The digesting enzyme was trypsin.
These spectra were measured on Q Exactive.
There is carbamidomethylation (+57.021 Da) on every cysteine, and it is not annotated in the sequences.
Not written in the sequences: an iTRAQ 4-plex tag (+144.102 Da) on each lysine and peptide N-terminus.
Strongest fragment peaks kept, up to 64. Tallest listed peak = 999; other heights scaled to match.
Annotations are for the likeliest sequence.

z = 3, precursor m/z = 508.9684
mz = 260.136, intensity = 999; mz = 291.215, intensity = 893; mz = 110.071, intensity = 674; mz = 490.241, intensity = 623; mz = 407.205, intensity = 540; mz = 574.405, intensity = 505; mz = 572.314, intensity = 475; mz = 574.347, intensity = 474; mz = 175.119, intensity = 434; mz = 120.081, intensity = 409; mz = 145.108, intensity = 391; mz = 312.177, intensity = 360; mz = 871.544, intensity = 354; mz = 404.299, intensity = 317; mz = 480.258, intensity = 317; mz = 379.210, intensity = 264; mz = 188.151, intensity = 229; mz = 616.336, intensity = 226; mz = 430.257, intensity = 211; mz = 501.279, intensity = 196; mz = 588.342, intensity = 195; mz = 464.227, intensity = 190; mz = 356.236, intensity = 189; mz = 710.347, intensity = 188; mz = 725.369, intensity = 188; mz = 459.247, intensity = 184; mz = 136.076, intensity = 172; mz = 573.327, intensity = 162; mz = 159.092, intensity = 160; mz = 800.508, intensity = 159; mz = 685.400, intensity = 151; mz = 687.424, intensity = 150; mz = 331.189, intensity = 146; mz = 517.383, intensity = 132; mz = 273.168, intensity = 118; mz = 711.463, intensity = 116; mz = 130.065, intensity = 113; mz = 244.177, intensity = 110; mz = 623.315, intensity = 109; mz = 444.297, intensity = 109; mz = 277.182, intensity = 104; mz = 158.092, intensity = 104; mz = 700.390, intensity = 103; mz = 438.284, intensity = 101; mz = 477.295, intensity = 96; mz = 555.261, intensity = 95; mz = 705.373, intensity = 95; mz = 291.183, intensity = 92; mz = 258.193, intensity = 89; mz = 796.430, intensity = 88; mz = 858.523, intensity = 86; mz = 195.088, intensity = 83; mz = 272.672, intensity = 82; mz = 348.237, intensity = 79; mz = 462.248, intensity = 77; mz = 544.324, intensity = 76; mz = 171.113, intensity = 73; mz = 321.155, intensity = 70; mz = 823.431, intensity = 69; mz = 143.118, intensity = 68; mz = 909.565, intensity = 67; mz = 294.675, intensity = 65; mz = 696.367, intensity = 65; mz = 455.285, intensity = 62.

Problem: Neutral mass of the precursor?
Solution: 1523.883 Da, where the mass equals 3 times (m/z − 1.00728).

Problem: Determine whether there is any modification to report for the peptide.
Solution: No modification to report.

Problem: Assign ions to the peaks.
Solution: 291.22 is y1 +K; 404.30 is y2 +I; 517.38 is y3 +L; 574.41 is y4 +G; 711.46 is y5 +H; 356.24 is y5++; 909.57 is y7 +PT; 455.29 is y7++; 244.18 is b1 +V; 430.26 is b2 +W; 616.34 is b3 +W; 796.43 is b5-H2O; 588.34 is a3; 110.07 is imm(H); 159.09 is imm(W); 145.11 is intact tag

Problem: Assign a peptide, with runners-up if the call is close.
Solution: VWWPTHGLIK, probability 99%

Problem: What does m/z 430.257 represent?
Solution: It is b2 at m/z 430.257: the first 2 residues (VW), charge 1+.

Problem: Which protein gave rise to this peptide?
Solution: Predicted gene, EG433178 (Spink14, B9EJP9), residues 27 to 36.